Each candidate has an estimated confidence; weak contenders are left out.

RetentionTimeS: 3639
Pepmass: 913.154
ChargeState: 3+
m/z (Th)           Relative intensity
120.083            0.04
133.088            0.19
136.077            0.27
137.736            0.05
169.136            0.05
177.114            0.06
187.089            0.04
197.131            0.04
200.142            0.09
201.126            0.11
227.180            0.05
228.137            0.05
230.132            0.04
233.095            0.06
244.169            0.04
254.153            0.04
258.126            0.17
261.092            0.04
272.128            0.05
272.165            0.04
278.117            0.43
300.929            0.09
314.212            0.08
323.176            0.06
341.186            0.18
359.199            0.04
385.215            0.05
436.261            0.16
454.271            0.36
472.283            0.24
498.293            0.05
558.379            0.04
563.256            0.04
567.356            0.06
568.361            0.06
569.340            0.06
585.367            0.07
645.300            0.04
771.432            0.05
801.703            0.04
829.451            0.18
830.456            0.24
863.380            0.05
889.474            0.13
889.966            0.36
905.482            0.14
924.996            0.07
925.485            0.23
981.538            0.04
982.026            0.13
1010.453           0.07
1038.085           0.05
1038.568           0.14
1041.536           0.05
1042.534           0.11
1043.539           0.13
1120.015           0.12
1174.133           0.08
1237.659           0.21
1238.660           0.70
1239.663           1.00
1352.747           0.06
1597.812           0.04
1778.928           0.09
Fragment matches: 905.482 y(8); 1778.928 y(16); 889.966 y(16)(2+); 925.485 y(17)(2+); 982.026 y(18)(2+); 1038.568 y(19)(2+); 1174.133 y(22)(2+); 278.117 b(2); 563.256 b(5); 261.092 b(2)-17; 645.300 b(6)-17; 272.128 internal-GDV; 385.215 internal-IGDV; 120.083 immonium F; 136.077 immonium Y
Call: YNIGDVLLAPAYGN(+0.98)LEKPFTGQVEK
Est. probability: 80%
Other contenders: something unlisted (prob. 20%)
Observed mass: 2736.440 Da

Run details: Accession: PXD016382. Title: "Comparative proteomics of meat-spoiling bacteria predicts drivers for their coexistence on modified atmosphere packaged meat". Recorded for this sample: material: bacterial cells; medium: meat simulation medium; time: exponential growth phase. Proteins were subjected to digestion with trypsin. The spectra come from Q Exactive HF-X, and fragmentation was by HCD.